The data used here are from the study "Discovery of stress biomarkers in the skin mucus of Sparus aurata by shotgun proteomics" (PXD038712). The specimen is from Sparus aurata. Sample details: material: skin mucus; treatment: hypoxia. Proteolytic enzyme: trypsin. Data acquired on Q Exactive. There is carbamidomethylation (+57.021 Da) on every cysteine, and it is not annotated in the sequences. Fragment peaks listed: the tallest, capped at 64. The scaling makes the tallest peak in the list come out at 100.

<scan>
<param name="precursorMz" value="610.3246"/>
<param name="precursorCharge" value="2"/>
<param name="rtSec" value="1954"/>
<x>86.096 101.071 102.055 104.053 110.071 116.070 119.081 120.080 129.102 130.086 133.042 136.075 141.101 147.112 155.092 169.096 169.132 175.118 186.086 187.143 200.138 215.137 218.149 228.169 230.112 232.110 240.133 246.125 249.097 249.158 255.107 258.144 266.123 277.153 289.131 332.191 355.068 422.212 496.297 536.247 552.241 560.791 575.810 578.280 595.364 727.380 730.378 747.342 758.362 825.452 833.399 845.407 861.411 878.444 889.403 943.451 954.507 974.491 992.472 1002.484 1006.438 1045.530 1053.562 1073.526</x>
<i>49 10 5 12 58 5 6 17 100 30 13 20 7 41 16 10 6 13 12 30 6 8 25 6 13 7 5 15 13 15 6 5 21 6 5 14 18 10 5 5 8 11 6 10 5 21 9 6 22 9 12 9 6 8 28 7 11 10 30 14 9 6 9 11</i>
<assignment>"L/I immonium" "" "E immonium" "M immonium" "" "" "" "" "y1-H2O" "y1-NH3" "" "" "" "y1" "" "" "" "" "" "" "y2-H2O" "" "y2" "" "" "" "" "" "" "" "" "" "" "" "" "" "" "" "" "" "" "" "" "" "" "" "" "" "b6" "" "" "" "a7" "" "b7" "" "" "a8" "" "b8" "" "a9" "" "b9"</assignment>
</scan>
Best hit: LRETEEMLAK
How sure: 90%
Modified residues: none | Calculated mass: 1218.6278 Da | Explained intensity: 39% | Cleavages seen: 4 of 9 | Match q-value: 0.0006 | Protein match: Charged multivesicular body protein 4c-like (chmp4ba, A0A671UQ97) | Position in protein: 27-36 | Neutral mass: 1218.635 Da